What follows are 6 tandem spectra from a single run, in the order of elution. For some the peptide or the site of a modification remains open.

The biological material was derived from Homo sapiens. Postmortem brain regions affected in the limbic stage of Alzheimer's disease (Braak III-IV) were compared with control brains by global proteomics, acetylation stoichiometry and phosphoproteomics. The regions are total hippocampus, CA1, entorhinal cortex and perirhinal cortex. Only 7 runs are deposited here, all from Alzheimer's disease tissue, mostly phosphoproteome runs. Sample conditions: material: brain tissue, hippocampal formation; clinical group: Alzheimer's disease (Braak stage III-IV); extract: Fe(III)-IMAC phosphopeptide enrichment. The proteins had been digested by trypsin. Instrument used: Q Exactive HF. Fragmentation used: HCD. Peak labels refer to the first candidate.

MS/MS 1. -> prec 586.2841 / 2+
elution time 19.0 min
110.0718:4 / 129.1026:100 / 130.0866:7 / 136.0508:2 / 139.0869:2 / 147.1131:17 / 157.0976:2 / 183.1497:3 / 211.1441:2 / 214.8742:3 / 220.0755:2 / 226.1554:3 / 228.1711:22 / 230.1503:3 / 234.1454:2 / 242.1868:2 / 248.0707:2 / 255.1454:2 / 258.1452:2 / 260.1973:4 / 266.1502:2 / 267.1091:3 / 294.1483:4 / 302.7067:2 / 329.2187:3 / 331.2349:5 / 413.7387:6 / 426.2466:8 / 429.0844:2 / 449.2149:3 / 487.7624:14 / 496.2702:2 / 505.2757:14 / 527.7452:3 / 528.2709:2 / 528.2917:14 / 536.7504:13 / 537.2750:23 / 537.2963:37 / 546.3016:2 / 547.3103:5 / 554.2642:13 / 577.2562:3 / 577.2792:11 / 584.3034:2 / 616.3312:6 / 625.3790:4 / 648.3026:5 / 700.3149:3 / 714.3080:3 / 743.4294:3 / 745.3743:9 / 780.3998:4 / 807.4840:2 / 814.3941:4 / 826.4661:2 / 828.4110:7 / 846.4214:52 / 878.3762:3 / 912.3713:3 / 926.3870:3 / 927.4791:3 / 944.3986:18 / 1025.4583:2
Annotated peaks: 147.1131 [y1 +K]; 260.1973 [y2 +L]; 331.2349 [y3 +A]; 547.3103 [y5 +SE]; 714.3080 [y6 +S(ph)]; 944.3986 [y8 +TE]; 536.7504 [y9^2 +K]; 228.1711 [b2 +VK]; 329.2187 [b3 +T]; 912.3713 [b8]; 1025.4583 [b9 +L]; 129.1026 [y1-H2O]; 130.0866 [y1-NH3]; 242.1868 [y2-H2O]; 616.3312 [y6-H3PO4]; 745.3743 [y7-H3PO4]; 846.4214 [y8-H3PO4]; 926.3870 [y8-H2O]; 487.7624 [y9-H3PO4^2]; 527.7452 [y9-H2O^2]; 211.1441 [b2-NH3]; 814.3941 [b8-H3PO4]; 927.4791 [b9-H3PO4]; 537.2963 [precursor-H3PO4^2]; 577.2792 [precursor-H2O^2]; 230.1503 [int. KT]
Likeliest peptide: VKTES(ph)SEALK, 95%
Calculated monoisotopic mass: 1170.5533 Da; Protein: Microtubule-associated protein 1A (MAP1A, P78559); Neutral mass: 1170.554 Da; Order not fixed by the main ion series: S6-E7

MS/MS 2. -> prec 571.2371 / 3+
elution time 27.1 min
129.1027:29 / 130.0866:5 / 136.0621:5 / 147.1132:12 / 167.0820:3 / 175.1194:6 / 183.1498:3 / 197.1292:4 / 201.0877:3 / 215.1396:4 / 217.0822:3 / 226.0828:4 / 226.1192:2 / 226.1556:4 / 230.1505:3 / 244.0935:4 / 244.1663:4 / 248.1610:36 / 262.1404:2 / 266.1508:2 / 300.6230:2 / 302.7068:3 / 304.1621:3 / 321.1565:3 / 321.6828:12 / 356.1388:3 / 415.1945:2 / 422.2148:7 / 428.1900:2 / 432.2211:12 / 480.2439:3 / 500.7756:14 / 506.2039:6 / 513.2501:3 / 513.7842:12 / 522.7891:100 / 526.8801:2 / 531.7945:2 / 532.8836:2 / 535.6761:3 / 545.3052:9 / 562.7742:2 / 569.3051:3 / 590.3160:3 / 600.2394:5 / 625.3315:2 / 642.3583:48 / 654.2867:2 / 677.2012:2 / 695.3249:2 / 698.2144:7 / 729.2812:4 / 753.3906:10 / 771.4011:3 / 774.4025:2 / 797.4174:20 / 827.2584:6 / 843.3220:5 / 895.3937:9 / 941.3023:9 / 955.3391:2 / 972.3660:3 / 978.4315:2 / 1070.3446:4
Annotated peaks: 175.1194 [y1 +R]; 304.1621 [y2 +E]; 432.2211 [y3 +Q]; 545.3052 [y4 +I]; 642.3583 [y5 +P]; 321.6828 [y5^2]; 771.4011 [y6 +E]; 698.2144 [b6]; 827.2584 [b7 +E]; 941.3023 [b8 +N]; 1070.3446 [b9 +E]; 535.6761 [b9^2]; 415.1945 [y3-NH3]; 625.3315 [y5-NH3]; 753.3906 [y6-H2O]; 428.1900 [b4-H3PO4]; 600.2394 [b6-H3PO4]; 300.6230 [b6-H3PO4^2]; 729.2812 [b7-H3PO4]; 843.3220 [b8-H3PO4]; 972.3660 [b9-H3PO4]
Likeliest peptide: S(ph)RDSGDENEPIQER, 50%; SRDS(ph)GDENEPIQER, 45%
Protein: Palladin (PALLD, Q8WX93); Neutral mass: 1710.689 Da

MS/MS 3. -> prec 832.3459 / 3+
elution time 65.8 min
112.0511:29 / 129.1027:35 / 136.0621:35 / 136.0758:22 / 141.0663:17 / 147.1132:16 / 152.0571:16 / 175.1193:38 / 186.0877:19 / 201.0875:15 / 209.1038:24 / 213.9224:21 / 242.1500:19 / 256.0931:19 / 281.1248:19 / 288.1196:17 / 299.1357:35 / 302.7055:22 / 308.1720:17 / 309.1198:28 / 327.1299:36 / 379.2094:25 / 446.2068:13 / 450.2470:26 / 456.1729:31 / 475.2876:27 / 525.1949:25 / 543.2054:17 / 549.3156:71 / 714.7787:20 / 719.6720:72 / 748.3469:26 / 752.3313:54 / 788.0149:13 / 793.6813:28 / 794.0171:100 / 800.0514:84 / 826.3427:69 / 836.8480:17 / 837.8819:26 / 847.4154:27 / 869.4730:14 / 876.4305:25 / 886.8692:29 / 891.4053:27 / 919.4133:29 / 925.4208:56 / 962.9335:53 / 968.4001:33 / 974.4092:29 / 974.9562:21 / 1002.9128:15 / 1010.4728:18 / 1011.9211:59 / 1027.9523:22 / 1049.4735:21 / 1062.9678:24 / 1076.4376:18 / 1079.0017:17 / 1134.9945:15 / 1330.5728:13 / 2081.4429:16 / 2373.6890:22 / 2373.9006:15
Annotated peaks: 175.1193 [y1 +R]; 748.3469 [y6]; 847.4154 [y7 +V]; 1049.4735 [y9 +SD]; 714.7787 [y12^2 +PS(ph)D]; 886.8692 [y15^2 +TSR]; 968.4001 [y16^2 +Y]; 1011.9211 [y17^2 +S]; 1076.4376 [y18^2 +E]; 186.0877 [b2 +QG]; 974.4092 [b18^2]; 1330.5728 [y12-H3PO4]; 837.8819 [y15-H3PO4^2]; 919.4133 [y16-H3PO4^2]; 962.9335 [y17-H3PO4^2]; 1002.9128 [y17-H2O^2]; 1062.9678 [y19-H3PO4^2]; 1134.9945 [y21-H3PO4^2]; 256.0931 [b3-NH3]; 327.1299 [b4-NH3]; 456.1729 [b5-NH3]; 543.2054 [b6-NH3]; 925.4208 [b18-H3PO4^2]; 826.3427 [precursor-H2O^3]; 288.1196 [int. SAE]; 136.0758 [imm. Y]
Likeliest peptide: QGSAESYTSRPS(ph)DSDVSLEEDR, 75%; QGSAESYTSRPSDS(ph)DVSLEEDR, 15%; QGSAESYTS(ph)RPSDSDVSLEEDR, 5%
Protein: Voltage-dependent L-type calcium channel subunit beta-1 (CACNB1, Q02641); Neutral mass: 2494.016 Da

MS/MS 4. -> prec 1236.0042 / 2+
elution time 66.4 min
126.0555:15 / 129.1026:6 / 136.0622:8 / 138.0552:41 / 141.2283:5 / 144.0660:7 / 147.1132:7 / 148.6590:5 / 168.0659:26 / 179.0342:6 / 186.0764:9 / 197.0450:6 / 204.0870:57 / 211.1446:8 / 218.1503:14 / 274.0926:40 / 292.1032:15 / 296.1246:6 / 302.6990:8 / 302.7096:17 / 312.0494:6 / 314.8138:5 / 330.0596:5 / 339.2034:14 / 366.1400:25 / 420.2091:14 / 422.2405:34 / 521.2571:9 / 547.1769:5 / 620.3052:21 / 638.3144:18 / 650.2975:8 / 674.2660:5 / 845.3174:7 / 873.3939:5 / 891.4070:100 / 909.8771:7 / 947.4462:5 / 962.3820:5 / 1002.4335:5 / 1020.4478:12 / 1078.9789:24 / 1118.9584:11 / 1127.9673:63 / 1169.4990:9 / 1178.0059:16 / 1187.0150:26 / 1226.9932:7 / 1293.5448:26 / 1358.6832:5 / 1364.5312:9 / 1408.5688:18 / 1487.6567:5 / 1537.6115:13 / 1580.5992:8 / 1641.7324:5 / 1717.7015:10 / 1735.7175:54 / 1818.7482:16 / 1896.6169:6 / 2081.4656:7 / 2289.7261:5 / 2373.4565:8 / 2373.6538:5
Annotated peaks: 147.1132 [y1 +K]; 218.1503 [y2 +A]; 420.2091 [y4 +SD]; 521.2571 [y5 +T]; 650.2975 [y6 +E]; 891.4070 [y9 +PGS]; 1020.4478 [y10 +E]; 1293.5448 [y13 +GSE]; 1408.5688 [y14 +D]; 1537.6115 [y15 +E]; 1735.7175 [y17 +PT]; 1127.9673 [y21^2]; 1580.5992 [b14]; 129.1026 [y1-H2O]; 873.3939 [y9-H2O]; 1002.4335 [y10-H2O]; 1717.7015 [y17-H2O]; 1818.7482 [y18-H3PO4]; 909.8771 [y18-H3PO4^2]; 1078.9789 [y21-H3PO4^2]; 1118.9584 [y21-H2O^2]; 296.1246 [b3-H2O]; 638.3144 [b6-H3PO4]; 1187.0150 [precursor-H3PO4^2]; 1226.9932 [precursor-H2O^2]; 211.1446 [int. PL]; 339.2034 [int. PLQ]
Likeliest peptide: ESPLQT(ph)PTEDGSEEPGSETSDAK, 99%
Calculated monoisotopic mass: 2469.9908 Da; Protein: Microtubule-associated protein tau (MAPT, P10636); Neutral mass: 2469.994 Da; Order not fixed by the main ion series: E1-S2, P3-T6, P7-T8, G11-E13, P15-S17, S20-D21

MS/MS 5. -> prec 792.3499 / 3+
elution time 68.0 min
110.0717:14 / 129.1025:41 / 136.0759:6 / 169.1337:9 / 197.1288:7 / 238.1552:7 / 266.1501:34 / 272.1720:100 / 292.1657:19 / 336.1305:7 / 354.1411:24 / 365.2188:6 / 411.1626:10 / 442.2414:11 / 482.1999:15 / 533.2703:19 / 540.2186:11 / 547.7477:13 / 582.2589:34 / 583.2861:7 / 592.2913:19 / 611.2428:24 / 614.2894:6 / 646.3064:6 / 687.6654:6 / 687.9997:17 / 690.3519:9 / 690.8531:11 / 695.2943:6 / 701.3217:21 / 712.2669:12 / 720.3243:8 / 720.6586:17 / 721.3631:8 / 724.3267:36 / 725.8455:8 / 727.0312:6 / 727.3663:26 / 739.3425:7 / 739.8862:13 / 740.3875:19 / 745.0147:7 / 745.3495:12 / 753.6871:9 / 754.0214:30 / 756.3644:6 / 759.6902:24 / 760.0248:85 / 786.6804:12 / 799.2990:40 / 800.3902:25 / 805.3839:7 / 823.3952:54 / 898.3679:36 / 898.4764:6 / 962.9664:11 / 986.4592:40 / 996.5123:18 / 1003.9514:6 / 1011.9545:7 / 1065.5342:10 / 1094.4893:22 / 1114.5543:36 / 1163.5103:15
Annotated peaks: 272.1720 [y2 +PR]; 540.2186 [y4 +TS(ph)]; 712.2669 [y6 +GD]; 799.2990 [y7 +S]; 898.3679 [y8 +V]; 1094.4893 [y10 +PV]; 547.7477 [y10^2]; 695.2943 [y12^2 +KS(ph)]; 720.3243 [y19^3]; 354.1411 [b3 +TDH]; 411.1626 [b4 +G]; 482.1999 [b5 +A]; 611.2428 [b6 +E]; 724.3267 [b7 +I]; 823.3952 [b8 +V]; 986.4592 [b9 +Y]; 1114.5543 [b10 +K]; 739.3425 [b13^2 +S(ph)PV]; 442.2414 [y4-H3PO4]; 614.2894 [y6-H3PO4]; 701.3217 [y7-H3PO4]; 800.3902 [y8-H3PO4]; 996.5123 [y10-H3PO4]; 1163.5103 [y11-H3PO4]; 582.2589 [y11-H3PO4^2]; 646.3064 [y12-H3PO4^2]; 336.1305 [b3-H2O]; 805.3839 [b8-H2O]; 592.2913 [b11-H3PO4^2]; 690.3519 [b13-H3PO4^2]; 739.8862 [b14-H3PO4^2]; 759.6902 [precursor-H3PO4^3]; 786.6804 [precursor-NH3^3]; 169.1337 [int. PV-CO]; 197.1288 [int. PV]; 292.1657 [int. YK]; 110.0717 [imm. H]; 136.0759 [imm. Y]; 690.8531 [b13-H3PO4^2 iso1]; 720.6586 [y19^3 iso1]; 740.3875 [b14-H3PO4^2 iso1]
Likeliest peptide: TDHGAEIVYKS(ph)PVVSGDTS(ph)PR, 95%; TDHGAEIVYKS(ph)PVVSGDT(ph)SPR, 5%
Calculated monoisotopic mass: 2374.0243 Da; Protein: Microtubule-associated protein tau (MAPT, P10636); Neutral mass: 2374.028 Da; Order not fixed by the main ion series: T1-D2, P12-V13, G16-D17, T18-S19, P20-R21

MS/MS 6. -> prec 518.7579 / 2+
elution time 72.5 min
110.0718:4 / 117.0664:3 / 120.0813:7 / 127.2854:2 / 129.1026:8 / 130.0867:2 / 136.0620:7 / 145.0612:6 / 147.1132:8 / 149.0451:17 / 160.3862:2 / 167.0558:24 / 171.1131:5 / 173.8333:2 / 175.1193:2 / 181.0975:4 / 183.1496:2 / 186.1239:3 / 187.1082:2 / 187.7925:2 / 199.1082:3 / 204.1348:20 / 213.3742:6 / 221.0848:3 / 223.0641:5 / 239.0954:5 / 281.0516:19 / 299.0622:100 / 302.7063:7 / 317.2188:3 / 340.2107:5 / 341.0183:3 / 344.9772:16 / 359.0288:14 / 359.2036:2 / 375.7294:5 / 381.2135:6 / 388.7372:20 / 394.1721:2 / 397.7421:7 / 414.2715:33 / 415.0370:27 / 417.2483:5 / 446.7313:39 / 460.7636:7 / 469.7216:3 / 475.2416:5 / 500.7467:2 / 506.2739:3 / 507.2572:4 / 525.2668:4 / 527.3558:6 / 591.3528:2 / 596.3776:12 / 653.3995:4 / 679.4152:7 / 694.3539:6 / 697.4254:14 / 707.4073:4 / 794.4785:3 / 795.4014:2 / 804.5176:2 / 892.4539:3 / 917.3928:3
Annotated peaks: 147.1132 [y1 +K]; 204.1348 [y2 +G]; 317.2188 [y3 +L]; 414.2715 [y4 +P]; 527.3558 [y5 +L]; 694.3539 [y6 +S(ph)]; 795.4014 [y7 +T]; 892.4539 [y8 +P]; 446.7313 [y8^2]; 475.2416 [y9^2 +G]; 145.0612 [b2 +SG]; 129.1026 [y1-H2O]; 130.0867 [y1-NH3]; 186.1239 [y2-H2O]; 187.1082 [y2-NH3]; 596.3776 [y6-H3PO4]; 697.4254 [y7-H3PO4]; 794.4785 [y8-H3PO4]; 397.7421 [y8-H3PO4^2]; 525.2668 [b6-H3PO4]; 117.0664 [a2]
Likeliest peptide: SGPTS(ph)LPLGK, 99%
Calculated monoisotopic mass: 1035.5002 Da; Protein: Breast carcinoma-amplified sequence 1 (BCAS1, O75363); Neutral mass: 1035.501 Da; Order not fixed by the main ion series: none